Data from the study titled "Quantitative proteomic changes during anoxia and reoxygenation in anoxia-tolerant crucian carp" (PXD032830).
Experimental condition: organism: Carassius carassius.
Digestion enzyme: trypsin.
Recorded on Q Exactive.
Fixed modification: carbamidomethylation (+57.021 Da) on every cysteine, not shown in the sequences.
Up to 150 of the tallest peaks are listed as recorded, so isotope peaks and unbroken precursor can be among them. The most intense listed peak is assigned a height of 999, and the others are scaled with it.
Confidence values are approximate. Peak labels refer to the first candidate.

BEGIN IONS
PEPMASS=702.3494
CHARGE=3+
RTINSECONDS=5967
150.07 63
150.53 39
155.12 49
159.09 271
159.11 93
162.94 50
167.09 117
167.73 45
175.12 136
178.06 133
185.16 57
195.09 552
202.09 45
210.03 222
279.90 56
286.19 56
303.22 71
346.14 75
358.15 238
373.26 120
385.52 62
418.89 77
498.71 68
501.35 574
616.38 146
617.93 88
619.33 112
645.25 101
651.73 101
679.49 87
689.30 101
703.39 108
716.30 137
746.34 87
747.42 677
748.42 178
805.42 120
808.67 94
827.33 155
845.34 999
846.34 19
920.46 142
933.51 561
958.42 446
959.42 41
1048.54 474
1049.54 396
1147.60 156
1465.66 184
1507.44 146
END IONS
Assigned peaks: 167.09 a2; 195.09 b2; 286.19 y2-NH3; 303.22 y2; 346.14 int VMD; 358.15 b3; 501.35 y4; 616.38 y5; 645.25 b6; 716.30 b7; 747.42 y6; 748.42 y6 M+1; 827.33 b8-H2O; 845.34 b8; 846.34 b8 M+1; 933.51 y8; 958.42 b9; 959.42 b9 M+1; 1048.54 y9; 1147.60 y10
Putative peptide: GHYTEGAELVDSVMDVVRK
Probability: 0.99
Modifications: none | Chemical formula: C90H145N25O31S | Calculated monoisotopic mass: 2104.0259 Da | Explained intensity: 63% | Cleavages seen: 12 of 18 | Neutral mass: 2104.026 Da | Residues whose order the peaks leave open: G1-H2, T4-G6, S12-V13, R18-K19